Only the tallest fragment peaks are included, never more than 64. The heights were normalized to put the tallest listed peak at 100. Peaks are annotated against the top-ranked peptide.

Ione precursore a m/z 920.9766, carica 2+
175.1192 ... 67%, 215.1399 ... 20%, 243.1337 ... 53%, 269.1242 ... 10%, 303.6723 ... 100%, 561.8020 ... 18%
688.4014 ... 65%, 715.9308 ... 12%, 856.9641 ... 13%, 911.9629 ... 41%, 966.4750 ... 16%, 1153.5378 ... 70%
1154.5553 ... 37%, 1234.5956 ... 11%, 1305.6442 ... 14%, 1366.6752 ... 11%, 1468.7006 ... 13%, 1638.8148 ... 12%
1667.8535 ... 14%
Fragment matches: 1153.5378: b9, 175.1192: y1, 688.4014: y6, 243.1337: b2, 911.9629: precursor-H2O++, 215.1399: a2, 561.8020: y9++, 966.4750: y8, 1305.6442: y11-NH3, 1468.7006: y12-NH3, 1234.5956: b10-H2O
Peptide call: EIIYAERYDVITAER
Confidence: 90%
Modified residues: none
Elemental formula: C82H129N21O27
Theoretical neutral mass: 1839.9367 Da
Intensity explained: 65%
Bonds covered: 5 of 14
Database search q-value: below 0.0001
Protein match: Protein translocase subunit SecA (secA, Q8DSF0)
Location: 610-624
Organism: Streptococcus mutans

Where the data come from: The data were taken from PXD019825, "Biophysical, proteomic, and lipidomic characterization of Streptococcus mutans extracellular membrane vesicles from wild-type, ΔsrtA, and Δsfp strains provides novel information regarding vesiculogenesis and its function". Taxon: Streptococcus mutans serotype C. Sample details: material: cytoplasmic membrane; medium: Terleckyj defined medium; genotype: wild type. The enzyme used for digestion was trypsin. MS instrument: Q Exactive HF.